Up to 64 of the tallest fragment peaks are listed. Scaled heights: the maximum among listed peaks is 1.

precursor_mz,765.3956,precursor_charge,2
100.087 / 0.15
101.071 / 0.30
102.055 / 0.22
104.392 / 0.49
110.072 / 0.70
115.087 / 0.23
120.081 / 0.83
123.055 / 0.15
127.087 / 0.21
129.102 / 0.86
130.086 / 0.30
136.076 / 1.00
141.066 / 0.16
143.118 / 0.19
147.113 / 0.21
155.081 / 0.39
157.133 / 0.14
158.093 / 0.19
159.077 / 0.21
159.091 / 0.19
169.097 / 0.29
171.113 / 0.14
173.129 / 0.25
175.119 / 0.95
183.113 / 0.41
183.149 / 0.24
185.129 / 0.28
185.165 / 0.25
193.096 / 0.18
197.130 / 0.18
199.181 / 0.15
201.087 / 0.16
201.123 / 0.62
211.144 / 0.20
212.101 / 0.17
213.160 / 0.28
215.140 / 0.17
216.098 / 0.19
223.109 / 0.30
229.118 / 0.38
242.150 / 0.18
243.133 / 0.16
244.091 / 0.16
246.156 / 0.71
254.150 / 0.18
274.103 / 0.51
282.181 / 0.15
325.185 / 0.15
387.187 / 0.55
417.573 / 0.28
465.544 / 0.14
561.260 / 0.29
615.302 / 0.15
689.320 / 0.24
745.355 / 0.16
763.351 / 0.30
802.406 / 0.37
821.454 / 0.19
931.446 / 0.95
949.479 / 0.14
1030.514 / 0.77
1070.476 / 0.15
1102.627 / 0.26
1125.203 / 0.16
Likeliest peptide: ISADLVELQAEDAR 0.99
Modified residues: none
Molecular formula: C64H108N18O25
Theoretical neutral mass: 1528.7733 Da
Precursor mass error: +2.2 ppm
Intensity explained: 37%
Backbone bonds with an ion: 9 of 13
Neutral mass: 1528.777 Da
Ion assignments:
175.119 y1 +R
246.156 y2 +A
561.260 y5 +AED
689.320 y6 +Q
802.406 y7 +L
931.446 y8 +E
1030.514 y9 +V
201.123 b2 +IS
387.187 b4 +AD
158.093 y1-NH3
183.113 b2-H2O
254.150 b3-H2O
173.129 a2
274.103 SAD internal
101.071 imm. Q
102.055 imm. E

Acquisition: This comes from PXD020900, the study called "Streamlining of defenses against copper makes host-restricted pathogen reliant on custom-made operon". The specimen is from Bordetella bronchiseptica. Conditions of this sample: material: cells; medium: Stainer-Scholte medium. Enzyme: trypsin. Acquisition instrument: Q Exactive.